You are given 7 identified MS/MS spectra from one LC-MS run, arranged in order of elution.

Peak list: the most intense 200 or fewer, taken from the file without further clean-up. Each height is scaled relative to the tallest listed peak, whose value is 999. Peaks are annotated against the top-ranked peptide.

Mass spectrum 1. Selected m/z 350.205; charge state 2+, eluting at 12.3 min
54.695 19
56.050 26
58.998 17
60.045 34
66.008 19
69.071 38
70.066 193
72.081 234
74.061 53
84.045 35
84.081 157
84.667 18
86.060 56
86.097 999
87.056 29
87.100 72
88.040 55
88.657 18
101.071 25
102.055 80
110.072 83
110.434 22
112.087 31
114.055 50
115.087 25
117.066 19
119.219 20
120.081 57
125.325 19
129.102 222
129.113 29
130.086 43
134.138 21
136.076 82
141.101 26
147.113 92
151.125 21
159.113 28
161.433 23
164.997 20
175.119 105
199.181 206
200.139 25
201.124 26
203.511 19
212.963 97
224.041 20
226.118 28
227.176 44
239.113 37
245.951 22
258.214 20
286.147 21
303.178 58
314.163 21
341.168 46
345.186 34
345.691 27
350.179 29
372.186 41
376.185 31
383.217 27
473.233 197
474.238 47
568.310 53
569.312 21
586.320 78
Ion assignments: 70.066 imm P | 84.081 imm K-NH3 | 86.097 imm L/I | 87.100 imm L/I M+1 | 88.040 imm D | 129.102 y(1)-H2O | 130.086 y(1)-NH3 | 147.113 y(1) | 199.181 a(2) | 227.176 b(2) | 376.185 y(4) | 473.233 y(5) | 474.238 y(5) M+1 | 568.310 y(6)-H2O | 569.312 y(6)-H2O M+1 | 586.320 y(6)
Rank 1: LIPGGDK (0.95)
Explained intensity: 56%; Neutral mass: 698.395 Da; Order not fixed by the main ion series: G4-D6

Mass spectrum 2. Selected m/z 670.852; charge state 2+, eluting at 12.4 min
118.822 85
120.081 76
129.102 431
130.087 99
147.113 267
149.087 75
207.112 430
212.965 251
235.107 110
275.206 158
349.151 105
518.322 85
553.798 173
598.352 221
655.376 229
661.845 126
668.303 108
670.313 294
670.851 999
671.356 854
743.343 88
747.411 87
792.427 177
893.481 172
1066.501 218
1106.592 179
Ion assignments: 120.081 imm F | 129.102 y(1)-H2O | 130.087 y(1)-NH3 | 147.113 y(1) | 207.112 a(2) | 235.107 b(2) | 275.206 y(2) | 349.151 b(4) | 553.798 y(11)++ | 598.352 y(5) | 655.376 y(6) | 661.845 precursor-H2O++ | 668.303 b(7)-H2O | 670.851 precursor++ | 671.356 precursor++ M+1 | 743.343 b(8) | 792.427 y(7) | 893.481 y(8) | 1066.501 b(11) | 1106.592 y(11)
Rank 1: SFGGVTHGPPEKK (0.99)
Explained intensity: 86%; Neutral mass: 1339.689 Da; Order not fixed by the main ion series: S1-F2, P9-E11

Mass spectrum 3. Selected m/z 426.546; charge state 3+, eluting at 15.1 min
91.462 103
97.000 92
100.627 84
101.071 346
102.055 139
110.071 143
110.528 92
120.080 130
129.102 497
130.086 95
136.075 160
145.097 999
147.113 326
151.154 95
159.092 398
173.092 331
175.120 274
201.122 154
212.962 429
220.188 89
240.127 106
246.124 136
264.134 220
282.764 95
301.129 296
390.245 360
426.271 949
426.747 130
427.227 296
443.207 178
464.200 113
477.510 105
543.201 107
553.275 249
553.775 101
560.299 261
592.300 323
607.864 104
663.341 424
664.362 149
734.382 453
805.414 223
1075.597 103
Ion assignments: 129.102 y(1)-H2O | 130.086 y(1)-NH3 | 145.097 a(2) | 147.113 y(1) | 159.092 imm W | 173.092 b(2) | 301.129 internal GGW | 390.245 y(3) | 553.275 y(11)++ | 553.775 y(11)++ M+1 | 592.300 y(5) | 663.341 y(6) | 734.382 y(7) | 805.414 y(8)
Rank 1: TAGGWAAASDSRK (0.99)
Explained intensity: 49%; Neutral mass: 1276.616 Da; Order not fixed by the main ion series: T1-A2, G3-W5, S9-D10, S11-R12

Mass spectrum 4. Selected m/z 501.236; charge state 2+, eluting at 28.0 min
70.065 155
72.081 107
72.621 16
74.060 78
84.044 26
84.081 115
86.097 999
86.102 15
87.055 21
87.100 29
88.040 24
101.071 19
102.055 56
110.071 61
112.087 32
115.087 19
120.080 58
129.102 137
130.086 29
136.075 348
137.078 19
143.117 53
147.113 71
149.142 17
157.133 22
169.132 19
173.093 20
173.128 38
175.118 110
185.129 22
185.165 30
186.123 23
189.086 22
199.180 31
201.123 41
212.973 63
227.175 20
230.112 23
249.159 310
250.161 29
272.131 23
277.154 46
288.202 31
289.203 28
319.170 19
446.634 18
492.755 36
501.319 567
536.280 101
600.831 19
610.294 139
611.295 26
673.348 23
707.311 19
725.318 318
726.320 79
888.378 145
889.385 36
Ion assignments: 86.097 imm L/I | 87.055 imm N | 87.100 imm L/I M+1 | 88.040 imm D | 112.087 imm R-NH3 | 120.080 imm F | 136.075 imm Y | 137.078 imm Y M+1 | 175.118 y(1) | 249.159 a(2) | 250.161 a(2) M+1 | 277.154 b(2) | 610.294 y(5) | 611.295 y(5) M+1 | 707.311 y(6)-H2O | 725.318 y(6) | 726.320 y(6) M+1 | 888.378 y(7) | 889.385 y(7) M+1
Rank 1: IYDSNSFR (0.95)
Explained intensity: 56%; Neutral mass: 1000.457 Da; Order not fixed by the main ion series: S4-F7

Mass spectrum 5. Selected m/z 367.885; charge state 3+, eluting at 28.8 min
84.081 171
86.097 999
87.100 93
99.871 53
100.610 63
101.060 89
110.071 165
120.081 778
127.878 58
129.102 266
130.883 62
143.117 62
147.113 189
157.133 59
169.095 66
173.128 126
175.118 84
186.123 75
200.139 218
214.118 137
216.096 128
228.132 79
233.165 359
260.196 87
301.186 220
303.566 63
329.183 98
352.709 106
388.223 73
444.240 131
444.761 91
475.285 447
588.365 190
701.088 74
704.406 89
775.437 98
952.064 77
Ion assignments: 84.081 imm K-NH3 | 86.097 imm L/I | 87.100 imm L/I M+1 | 120.081 imm F | 129.102 y(1)-H2O | 147.113 y(1) | 186.123 a(2) | 200.139 internal NL-CO | 214.118 b(2) | 228.132 internal NL | 301.186 y(3) | 352.709 y(6)++ | 388.223 y(7)++ | 444.761 y(8)++ | 704.406 y(6) | 775.437 y(7)
Rank 1: VNLAFKQPGK (0.99)
Explained intensity: 59%; Neutral mass: 1100.633 Da; Order not fixed by the main ion series: V1-N2, F5-Q7, P8-G9

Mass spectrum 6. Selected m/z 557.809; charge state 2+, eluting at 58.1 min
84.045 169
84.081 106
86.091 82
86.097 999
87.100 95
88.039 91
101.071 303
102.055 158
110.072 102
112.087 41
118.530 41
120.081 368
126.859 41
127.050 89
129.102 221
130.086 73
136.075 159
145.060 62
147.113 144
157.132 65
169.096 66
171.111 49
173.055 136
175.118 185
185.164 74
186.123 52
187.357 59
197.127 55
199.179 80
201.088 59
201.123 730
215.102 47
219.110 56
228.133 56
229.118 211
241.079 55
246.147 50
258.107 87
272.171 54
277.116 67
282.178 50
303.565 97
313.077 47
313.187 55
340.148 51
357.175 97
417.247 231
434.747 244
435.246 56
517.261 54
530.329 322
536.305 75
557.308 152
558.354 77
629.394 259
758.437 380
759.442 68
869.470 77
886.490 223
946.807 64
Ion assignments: 84.045 imm E-H2O | 86.097 imm L/I | 87.100 imm L/I M+1 | 88.039 a(1) | 101.071 imm Q | 102.055 imm E | 112.087 imm R-NH3 | 175.118 y(1) | 201.123 a(2) | 229.118 b(2) | 258.107 internal QE | 340.148 b(3)-NH3 | 357.175 b(3) | 417.247 y(3) | 434.747 y(7)-H2O++ | 435.246 y(7)-H2O++ M+1 | 530.329 y(4) | 629.394 y(5) | 758.437 y(6) | 759.442 y(6) M+1 | 869.470 y(7)-NH3 | 886.490 y(7)
Rank 1: DLQEVILER (0.99)
Explained intensity: 61%; Neutral mass: 1113.603 Da; Order not fixed by the main ion series: D1-L2, L7-E8

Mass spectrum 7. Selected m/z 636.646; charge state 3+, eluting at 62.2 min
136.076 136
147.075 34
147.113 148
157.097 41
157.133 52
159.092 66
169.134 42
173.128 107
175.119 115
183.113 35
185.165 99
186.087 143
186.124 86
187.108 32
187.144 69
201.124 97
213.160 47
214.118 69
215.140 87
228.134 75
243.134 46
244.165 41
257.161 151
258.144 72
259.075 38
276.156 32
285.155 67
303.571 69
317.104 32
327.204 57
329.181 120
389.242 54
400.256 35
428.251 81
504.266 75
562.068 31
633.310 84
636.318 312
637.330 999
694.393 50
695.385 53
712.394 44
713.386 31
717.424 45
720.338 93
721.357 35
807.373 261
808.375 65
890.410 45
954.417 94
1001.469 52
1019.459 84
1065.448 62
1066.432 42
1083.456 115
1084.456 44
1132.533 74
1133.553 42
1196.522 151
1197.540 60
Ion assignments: 147.113 y(1) | 157.097 internal GV | 173.128 internal VT-CO | 183.113 internal VT-H2O | 185.165 internal VL-CO | 186.087 b(3) | 186.124 internal NV-CO | 187.144 internal TL-CO | 201.124 internal VT | 213.160 internal VL | 214.118 internal NV | 215.140 internal TL | 228.134 internal LN | 243.134 internal LE | 257.161 a(4) | 258.144 y(2)-H2O | 276.156 y(2) | 285.155 b(4) | 327.204 internal LNV | 329.181 internal TLN | 389.242 y(3) | 428.251 internal VTLN | 504.266 y(4) | 633.310 y(5) | 694.393 b(8)-H2O | 695.385 b(8)-NH3 | 712.394 b(8) | 720.338 y(6) | 807.373 y(7) | 808.375 y(7) M+1 | 890.410 y(8)-CH4SO | 954.417 y(8) | 1019.459 y(9)-CH4SO | 1065.448 y(9)-H2O | 1066.432 y(9)-NH3 | 1083.456 y(9) | 1084.456 y(9) M+1 | 1132.533 y(10)-CH4SO | 1196.522 y(10)
Rank 1: GAGVTLNVLEM[Oxidation]SSEDLEK (0.99)
Explained intensity: 58%; Neutral mass: 1906.916 Da; Order not fixed by the main ion series: G1-G3, T5-V8

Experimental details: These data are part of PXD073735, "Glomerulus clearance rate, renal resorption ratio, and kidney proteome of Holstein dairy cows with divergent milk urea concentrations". The sample analysed here came from Bos taurus. Recorded for this sample: strain: German Holstein; material: kidney cortex and medulla; medium: total mixed ration, 15% crude protein. Enzyme: trypsin. Instrument | Q Exactive HF.